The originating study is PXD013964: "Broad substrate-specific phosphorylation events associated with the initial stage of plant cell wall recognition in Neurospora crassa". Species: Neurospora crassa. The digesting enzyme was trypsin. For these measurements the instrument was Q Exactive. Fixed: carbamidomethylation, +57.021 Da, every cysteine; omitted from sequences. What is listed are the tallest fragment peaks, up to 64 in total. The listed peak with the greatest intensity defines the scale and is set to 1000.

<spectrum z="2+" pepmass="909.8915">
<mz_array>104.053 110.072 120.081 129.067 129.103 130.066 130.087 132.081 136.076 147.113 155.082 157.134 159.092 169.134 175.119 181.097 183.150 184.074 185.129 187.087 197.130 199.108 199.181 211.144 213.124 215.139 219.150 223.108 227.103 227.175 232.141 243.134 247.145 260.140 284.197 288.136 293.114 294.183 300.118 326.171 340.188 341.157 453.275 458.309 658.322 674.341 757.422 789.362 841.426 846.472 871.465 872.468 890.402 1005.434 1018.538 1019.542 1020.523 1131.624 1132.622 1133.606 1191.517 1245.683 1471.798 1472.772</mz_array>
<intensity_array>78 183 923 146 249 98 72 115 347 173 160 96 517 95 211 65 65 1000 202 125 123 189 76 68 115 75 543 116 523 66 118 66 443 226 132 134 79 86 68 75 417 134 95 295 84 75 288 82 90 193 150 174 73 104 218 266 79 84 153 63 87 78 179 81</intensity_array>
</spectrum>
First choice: TWPGWWDTMSNYFK - fairly high
Chemical formula: C88H111N19O22S
Theoretical neutral mass: 1817.7872 Da
Cleavages seen: 8 of 13
From protein: Pentafunctional AROM polypeptide (aro-1, Q8X071)
Position in protein: 820-833
Organism: Neurospora crassa
Precursor neutral mass: 1817.768 Da
Stretches of unproven order: T1-W2, P3-W5, S10-Y12
Fragment annotation: y1 147.113, y2 294.183, y5 658.322, y6 789.362, y7 890.402, y8 1005.434, y9 1191.517, b2 288.136, y1-H2O 129.103, y1-NH3 130.087, a2 260.140, imm(M) 104.053, imm(F) 120.081, imm(Y) 136.076, imm(W) 159.092